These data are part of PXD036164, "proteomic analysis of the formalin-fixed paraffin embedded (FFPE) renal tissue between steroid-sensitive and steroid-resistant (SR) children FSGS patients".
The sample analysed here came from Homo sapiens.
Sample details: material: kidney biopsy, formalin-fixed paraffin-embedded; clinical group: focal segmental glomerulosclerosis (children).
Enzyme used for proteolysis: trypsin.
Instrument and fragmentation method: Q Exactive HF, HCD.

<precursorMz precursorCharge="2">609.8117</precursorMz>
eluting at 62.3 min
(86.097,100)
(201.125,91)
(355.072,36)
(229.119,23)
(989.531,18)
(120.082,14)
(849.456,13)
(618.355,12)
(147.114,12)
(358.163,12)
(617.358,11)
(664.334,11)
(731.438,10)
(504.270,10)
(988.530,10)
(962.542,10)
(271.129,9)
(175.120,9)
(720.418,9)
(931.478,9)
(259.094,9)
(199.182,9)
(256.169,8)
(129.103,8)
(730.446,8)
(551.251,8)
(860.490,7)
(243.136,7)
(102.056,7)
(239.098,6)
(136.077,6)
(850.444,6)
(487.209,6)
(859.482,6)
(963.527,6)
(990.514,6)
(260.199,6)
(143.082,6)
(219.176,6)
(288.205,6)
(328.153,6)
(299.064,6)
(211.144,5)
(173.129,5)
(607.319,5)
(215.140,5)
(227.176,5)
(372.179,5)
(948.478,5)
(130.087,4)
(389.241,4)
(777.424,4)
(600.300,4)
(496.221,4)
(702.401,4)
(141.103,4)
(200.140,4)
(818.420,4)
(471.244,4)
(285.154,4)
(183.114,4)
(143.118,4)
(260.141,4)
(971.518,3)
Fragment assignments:
* 86.097 = L/I immonium
* 102.056 = E immonium
* 129.103 = y1-H2O
* 130.087 = y1-NH3
* 147.114 = y1
* 243.136 = a2
* 260.141 = y2-H2O
* 271.129 = b2
* 285.154 = internal IGN
* 328.153 = b3
* 551.251 = y5
* 664.334 = y6
* 777.424 = y7
* 948.478 = y9
Best hit: [Formyl]-EIGNIISDAMK
How sure: 75%
Close rivals: something else [25%]